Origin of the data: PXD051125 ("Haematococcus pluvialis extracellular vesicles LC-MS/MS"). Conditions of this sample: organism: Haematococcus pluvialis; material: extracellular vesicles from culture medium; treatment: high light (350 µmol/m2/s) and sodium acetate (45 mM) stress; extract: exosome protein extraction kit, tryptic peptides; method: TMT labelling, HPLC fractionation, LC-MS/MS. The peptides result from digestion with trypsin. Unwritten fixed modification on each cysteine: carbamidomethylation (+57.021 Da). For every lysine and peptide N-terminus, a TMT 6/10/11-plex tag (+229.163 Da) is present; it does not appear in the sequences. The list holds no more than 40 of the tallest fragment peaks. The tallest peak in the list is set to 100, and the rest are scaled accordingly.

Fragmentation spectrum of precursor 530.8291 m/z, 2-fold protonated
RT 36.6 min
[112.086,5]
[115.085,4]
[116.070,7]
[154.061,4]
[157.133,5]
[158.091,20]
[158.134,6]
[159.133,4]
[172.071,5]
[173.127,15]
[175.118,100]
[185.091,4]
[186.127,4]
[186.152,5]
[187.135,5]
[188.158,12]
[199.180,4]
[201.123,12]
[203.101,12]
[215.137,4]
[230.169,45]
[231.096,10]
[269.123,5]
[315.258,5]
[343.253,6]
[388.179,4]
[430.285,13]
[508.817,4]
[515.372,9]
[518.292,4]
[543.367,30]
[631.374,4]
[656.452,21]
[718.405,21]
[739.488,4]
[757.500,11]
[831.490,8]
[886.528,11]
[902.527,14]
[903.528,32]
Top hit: ISLITER
Est. probability: 99%
Runners-up: none found
Molecular formula: C44[13C]4H86N11[15N]O14 | Precursor error: -5.1 ppm | Matched intensity: 71% | Backbone bonds with an ion: 6 of 6 | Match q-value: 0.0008 | From protein: MI domain-containing protein (HaLaN_25315, A0A699ZVW5) | Location: 233-239 | Observed mass: 1059.644 Da | Order taken from the database: none
Peak identities:
ion	m/z
y(1)	175.118
tag ion	230.169
b(3)	543.367
y(6)	718.405
b(4)	656.452
y(1)-NH3	158.091
int(SL-CO)	173.127
b(2)	430.285
int(SL)	201.123
int(TE-CO)	203.101
b(5)	757.500
int(TE)	231.096
a(3)	515.372
b(1)	343.253
a(1)	315.258
imm(R-NH3)	112.086
y(5)	631.374
int(IT)	215.137
y(3)-NH3	388.179
b(5)-H2O	739.488
y(4)	518.292